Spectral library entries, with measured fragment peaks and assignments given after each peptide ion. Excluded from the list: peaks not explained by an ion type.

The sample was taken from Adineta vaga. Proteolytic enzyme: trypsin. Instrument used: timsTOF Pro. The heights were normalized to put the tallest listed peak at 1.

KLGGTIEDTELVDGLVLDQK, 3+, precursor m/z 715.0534
373.173/0.06 <y3-17>
390.200/0.22 <y3>
444.247/0.05 <y8(2+)>
458.237/0.04 <b9(2+)>
503.283/0.32 <y4>
513.767/0.07 <b10-18(2+)>
522.767/0.04 <b10(2+)>
570.361/0.08 <b6>
602.352/0.36 <y5>
699.407/0.09 <b7>
772.455/0.39 <y7>
887.487/1.00 <y8>
897.469/0.07 <b9-18>
915.476/0.13 <b9>
968.530/0.04 <y9-18>
986.554/0.53 <y9>
1044.524/0.35 <b10>
1099.647/0.14 <y10>
1157.602/0.21 <b11>
1428.724/0.05 <b14>
Conf.: very strong, 99%

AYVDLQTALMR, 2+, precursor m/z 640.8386
207.114/0.05 <a2>
235.108/0.07 <b2>
242.150/0.01 <internal LQ>
306.160/0.03 <y2>
328.188/0.03 <internal VDL>
334.175/0.03 <b3>
378.167/0.05 <internal YVD>
402.218/0.01 <y3-17>
419.244/0.06 <y3>
449.205/0.11 <b4>
473.250/0.01 <y4-17>
490.282/0.14 <y4>
491.251/0.01 <internal YVDL>
534.294/0.04 <a5>
562.287/0.04 <b5>
573.317/0.01 <y5-18>
591.329/0.42 <y5>
690.346/0.01 <b6>
701.377/0.01 <y6-18>
719.388/0.66 <y6>
773.384/0.02 <b7-18>
791.394/0.01 <b7>
814.462/0.02 <y7-18>
815.439/0.37 <y7-17>
832.471/0.42 <y7>
947.499/1.00 <y8>
1028.550/0.07 <y9-18>
1046.567/0.53 <y9>
1209.638/0.03 <y10>
Conf.: very strong, 99%